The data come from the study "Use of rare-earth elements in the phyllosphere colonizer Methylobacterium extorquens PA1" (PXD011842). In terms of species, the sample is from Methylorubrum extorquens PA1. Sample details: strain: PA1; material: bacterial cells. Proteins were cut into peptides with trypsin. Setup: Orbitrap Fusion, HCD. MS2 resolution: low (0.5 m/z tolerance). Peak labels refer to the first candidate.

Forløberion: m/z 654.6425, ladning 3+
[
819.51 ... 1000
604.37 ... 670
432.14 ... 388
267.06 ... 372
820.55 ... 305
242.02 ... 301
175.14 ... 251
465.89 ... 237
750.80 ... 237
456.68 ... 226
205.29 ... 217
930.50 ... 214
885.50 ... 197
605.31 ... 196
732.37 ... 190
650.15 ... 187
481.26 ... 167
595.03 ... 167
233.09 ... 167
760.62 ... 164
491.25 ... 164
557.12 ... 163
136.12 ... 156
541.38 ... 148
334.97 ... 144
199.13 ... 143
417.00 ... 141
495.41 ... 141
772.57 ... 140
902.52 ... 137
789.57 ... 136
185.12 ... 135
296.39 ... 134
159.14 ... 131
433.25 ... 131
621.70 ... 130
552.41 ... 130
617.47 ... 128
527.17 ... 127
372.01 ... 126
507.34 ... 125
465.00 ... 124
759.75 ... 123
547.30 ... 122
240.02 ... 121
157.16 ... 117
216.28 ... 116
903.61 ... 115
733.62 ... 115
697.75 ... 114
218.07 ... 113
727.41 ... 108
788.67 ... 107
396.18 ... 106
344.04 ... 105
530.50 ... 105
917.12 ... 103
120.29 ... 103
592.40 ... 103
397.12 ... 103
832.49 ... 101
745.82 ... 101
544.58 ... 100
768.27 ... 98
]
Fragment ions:
mz,ion
819.51,y8
604.37,y6
432.14,y4
267.06,a2
820.55,y8 iso1
175.14,y1
605.31,y6 iso1
732.37,y7
136.12,immonium Y
433.25,y4 iso1
527.17,b4
547.30,y5
157.16,y1-H2O
396.18,b3
What it could be: {"MYTMFDILQSQGDASVR": "almost certain"}
Mods: none
Calculated mass: 1960.9023 Da
Precursor mass error: +1.7 ppm
Intensity explained: 37%
Cleavages seen: 8 of 16
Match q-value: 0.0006